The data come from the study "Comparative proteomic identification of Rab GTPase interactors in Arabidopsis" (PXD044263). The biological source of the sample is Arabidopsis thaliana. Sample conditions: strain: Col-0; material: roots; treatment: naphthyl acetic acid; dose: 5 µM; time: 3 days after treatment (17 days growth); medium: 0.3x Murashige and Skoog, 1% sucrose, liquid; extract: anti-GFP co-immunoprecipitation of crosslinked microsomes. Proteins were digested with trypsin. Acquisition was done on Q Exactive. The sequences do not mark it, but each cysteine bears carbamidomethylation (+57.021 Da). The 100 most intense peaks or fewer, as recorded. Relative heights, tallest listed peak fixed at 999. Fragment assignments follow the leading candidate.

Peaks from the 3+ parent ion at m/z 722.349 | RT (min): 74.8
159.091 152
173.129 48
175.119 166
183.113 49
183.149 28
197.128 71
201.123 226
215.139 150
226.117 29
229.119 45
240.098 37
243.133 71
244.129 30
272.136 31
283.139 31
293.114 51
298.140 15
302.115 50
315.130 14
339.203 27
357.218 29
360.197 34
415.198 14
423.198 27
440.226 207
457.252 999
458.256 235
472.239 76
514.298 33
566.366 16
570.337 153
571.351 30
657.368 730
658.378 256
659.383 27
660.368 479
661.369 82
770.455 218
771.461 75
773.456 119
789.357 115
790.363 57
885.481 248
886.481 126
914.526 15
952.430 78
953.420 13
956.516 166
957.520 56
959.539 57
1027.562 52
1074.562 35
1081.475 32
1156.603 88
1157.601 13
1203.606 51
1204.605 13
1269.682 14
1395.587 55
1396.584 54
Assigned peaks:
175.119	y1
360.197	y3
457.252	y4
570.337	y5
657.368	y6
770.455	y7
885.481	y8
956.516	y9
244.129	b2
357.218	b3
472.239	b4
789.357	b6
952.430	b7
1081.475	b8
1395.587	b11
272.136	y2-NH3
440.226	y4-NH3
226.117	b2-H2O
339.203	b3-H2O
173.129	int IS-CO
183.113	int IS-H2O
201.123	int IS
229.119	int ID
283.139	int PAN
293.114	int YE
302.115	int DW
315.130	int QAD
415.198	int IDW
159.091	imm(W)
458.256	y4 13C
771.461	y7 13C
790.363	b6 13C
886.481	y8 13C
957.520	y9 13C
1396.584	b11 13C
Assignment: DKIDWMYEQADISIPANR - 99%
Theoretical neutral mass: 2164.0259 Da
Bond coverage: 14 of 17
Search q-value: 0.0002
Neutral mass: 2164.025 Da
Order taken from the database: D1-K2, W5-M6, A16-N17